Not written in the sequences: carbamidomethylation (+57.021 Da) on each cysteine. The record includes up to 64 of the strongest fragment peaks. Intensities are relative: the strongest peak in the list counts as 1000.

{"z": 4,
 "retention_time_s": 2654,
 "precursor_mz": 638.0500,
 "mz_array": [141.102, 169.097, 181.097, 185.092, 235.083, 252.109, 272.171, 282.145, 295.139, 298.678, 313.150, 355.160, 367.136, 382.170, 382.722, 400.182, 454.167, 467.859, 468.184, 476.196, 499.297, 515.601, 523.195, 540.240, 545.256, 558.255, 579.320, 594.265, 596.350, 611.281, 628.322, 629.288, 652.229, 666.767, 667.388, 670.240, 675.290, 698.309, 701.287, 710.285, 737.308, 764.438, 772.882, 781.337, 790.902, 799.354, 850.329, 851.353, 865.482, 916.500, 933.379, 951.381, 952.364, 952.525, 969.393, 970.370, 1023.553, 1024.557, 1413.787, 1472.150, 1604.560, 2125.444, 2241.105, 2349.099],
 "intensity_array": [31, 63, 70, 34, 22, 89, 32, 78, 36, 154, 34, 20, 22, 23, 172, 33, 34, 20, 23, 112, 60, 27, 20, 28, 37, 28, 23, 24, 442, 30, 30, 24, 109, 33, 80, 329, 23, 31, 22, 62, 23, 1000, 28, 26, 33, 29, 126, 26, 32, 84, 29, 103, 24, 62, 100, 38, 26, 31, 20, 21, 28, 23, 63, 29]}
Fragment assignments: {"272.171": "y2 +PR", "499.297": "y4 +NL", "596.350": "y5 +P", "298.678": "y5^2+", "667.388": "y6 +A", "764.438": "y7 +P", "382.722": "y7^2+", "865.482": "y8 +T", "952.525": "y9 +S", "1023.553": "y10 +A", "790.902": "y16^2+", "252.109": "b2 +NH", "367.136": "b3 +D", "454.167": "b4 +S", "670.240": "b6 +SQ(+0.98)", "969.393": "b9 +PTT", "579.320": "y5-NH3", "235.083": "b2-NH3", "652.229": "b6-H2O", "850.329": "b8-H2O", "951.381": "b9-H2O", "952.364": "b9-NH3", "476.196": "b9-H2O^2+", "141.102": "internal PA-CO", "169.097": "internal PA", "185.092": "internal PS", "295.139": "internal PSQ-H2O", "313.150": "internal PSQ", "400.182": "internal PSQS", "1024.557": "y10 isotope"}
Top hit: NHDSSQ(+0.98)PTTPSQSSAASTPAPNLPR [99%]
Molecular formula: C104H165N33O42
Matched intensity: 75%
Backbone bonds with an ion: 13 of 24
Neutral mass: 2548.171 Da
Residues whose order the peaks leave open: N1-H2, S5-Q6, P7-T9, P10-A15, N22-L23, P24-R25

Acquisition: The material is from Homo sapiens. Protease used: trypsin. Fragmented using HCD.